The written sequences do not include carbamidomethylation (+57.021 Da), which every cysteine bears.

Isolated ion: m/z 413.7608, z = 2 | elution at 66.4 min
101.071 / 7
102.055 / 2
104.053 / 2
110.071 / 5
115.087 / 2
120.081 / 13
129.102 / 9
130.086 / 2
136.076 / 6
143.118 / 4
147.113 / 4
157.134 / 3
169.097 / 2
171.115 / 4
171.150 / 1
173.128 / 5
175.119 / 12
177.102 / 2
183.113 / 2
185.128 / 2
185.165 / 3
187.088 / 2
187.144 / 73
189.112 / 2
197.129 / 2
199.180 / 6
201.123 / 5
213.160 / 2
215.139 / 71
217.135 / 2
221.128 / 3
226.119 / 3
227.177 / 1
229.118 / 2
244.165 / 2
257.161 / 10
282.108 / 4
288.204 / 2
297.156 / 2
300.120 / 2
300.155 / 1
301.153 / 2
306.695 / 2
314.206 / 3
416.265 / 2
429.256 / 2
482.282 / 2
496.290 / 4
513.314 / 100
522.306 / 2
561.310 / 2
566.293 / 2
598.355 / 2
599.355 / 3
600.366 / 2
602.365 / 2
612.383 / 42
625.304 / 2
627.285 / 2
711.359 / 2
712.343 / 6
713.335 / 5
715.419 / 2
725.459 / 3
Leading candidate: TLVPQLR (confidence 65%); else TIVPQLR (confidence 35%)
Mass alone cannot separate the I and L versions.
Fragment assignments for the first candidate:
mz,ion
101.07,imm. Q
175.12,y1
185.17,int LV-CO
187.14,a2
197.13,b2-H2O
213.16,int LV
215.14,b2
226.12,int PQ
257.16,y4 2+
288.20,y2
306.70,y5 2+
314.21,b3
416.27,y3
496.29,y4-NH3
513.31,y4
612.38,y5
725.46,y6

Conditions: The digestion used trypsin. The spectra come from Orbitrap Exploris 480, and fragmentation was by HCD.